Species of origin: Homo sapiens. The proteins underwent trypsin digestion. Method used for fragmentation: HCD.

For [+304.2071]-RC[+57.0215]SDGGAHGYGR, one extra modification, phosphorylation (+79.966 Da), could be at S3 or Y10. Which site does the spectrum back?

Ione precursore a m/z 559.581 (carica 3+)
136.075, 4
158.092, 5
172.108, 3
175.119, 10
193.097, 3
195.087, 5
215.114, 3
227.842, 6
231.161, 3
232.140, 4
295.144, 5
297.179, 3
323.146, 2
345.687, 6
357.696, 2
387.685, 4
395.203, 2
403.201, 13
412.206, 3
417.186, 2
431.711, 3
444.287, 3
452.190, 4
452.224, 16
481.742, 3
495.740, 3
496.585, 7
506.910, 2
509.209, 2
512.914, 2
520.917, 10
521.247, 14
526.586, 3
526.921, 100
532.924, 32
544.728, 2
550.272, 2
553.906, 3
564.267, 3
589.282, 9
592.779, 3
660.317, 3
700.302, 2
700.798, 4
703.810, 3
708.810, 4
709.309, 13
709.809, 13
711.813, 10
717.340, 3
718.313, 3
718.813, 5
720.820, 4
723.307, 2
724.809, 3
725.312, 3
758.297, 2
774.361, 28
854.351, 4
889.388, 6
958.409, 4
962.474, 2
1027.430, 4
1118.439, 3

S3 fits y4 at 452.224, y5 at 589.282 and y8 at 774.361; the alternative, Y10, fails to. Assigned site S3: [+304.2071]-RC[+57.0215]S[+79.9663]DGGAHGYGR.

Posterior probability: 99%
Peak annotations: 136.075 (immonium Y), 158.092 (y1-NH3), 175.119 (y1), 195.087 (internal HG), 215.114 (y2-NH3), 231.161 (b1²⁺), 232.140 (y2), 295.144 (y5²⁺), 323.146 (internal GGAH), 345.687 (b3-H3PO4²⁺), 387.685 (y8²⁺), 395.203 (y3), 403.201 (b4-H3PO4²⁺), 431.711 (b5-H3PO4²⁺), 452.190 (b4²⁺), 452.224 (y4), 495.740 (b7-H3PO4²⁺), 509.209 (b6²⁺), 526.921 (precursor-H3PO4³⁺), 544.728 (b7²⁺), 553.906 (precursor-NH3³⁺), 564.267 (b8-H3PO4²⁺), 589.282 (y5), 592.779 (b9-H3PO4²⁺), 660.317 (y6), 717.340 (y7), 774.361 (y8), 889.388 (y9), 958.409 (y10-H3PO4), 1118.439 (y11-H3PO4)